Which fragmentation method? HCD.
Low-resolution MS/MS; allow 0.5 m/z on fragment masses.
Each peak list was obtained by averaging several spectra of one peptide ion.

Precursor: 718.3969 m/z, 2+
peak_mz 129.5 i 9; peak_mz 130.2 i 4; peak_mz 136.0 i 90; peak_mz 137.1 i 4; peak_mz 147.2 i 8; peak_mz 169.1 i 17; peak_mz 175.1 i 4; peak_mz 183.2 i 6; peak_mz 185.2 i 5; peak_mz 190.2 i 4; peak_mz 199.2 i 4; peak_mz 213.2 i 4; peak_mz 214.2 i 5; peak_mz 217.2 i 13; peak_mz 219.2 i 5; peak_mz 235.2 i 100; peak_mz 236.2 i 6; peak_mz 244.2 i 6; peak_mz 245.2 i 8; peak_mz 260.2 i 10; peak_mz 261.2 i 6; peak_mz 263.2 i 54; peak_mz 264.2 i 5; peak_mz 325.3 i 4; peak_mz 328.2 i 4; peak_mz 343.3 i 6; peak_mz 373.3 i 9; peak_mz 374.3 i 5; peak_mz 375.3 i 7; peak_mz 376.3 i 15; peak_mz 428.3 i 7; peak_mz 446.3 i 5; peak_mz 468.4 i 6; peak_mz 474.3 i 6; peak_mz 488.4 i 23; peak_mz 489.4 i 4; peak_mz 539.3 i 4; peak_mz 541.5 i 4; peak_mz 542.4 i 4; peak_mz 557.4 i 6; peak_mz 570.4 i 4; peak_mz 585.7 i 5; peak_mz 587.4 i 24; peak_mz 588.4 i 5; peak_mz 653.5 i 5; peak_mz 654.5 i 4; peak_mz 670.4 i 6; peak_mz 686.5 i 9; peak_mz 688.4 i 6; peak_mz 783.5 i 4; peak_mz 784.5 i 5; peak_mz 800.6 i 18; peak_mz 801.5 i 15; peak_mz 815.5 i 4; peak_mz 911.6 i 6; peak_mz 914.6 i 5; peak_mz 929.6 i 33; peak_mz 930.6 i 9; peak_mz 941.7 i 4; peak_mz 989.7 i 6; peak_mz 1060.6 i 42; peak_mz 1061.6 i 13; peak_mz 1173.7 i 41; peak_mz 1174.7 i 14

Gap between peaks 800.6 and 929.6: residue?
The step is 129.0; glutamate (E) has residue mass 129.0 and matches it.

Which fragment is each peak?
130.2 → y1-NH3
147.2 → y1
235.2 → a2
245.2 → b2-H2O
260.2 → y2
263.2 → b2
373.3 → y3
376.3 → b3
488.4 → y4
570.4 → y5-NH3
587.4 → y5
588.4 → y5 M+1
686.5 → y6
783.5 → y7-NH3
800.6 → y7
911.6 → y8-H2O
929.6 → y8
930.6 → y8 M+1
1060.6 → y9
1061.6 → y9 M+1
1173.7 → y10
1174.7 → y10 M+1

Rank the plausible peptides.
YVLMENVVDILK - secure

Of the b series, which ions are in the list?
b2 and b3.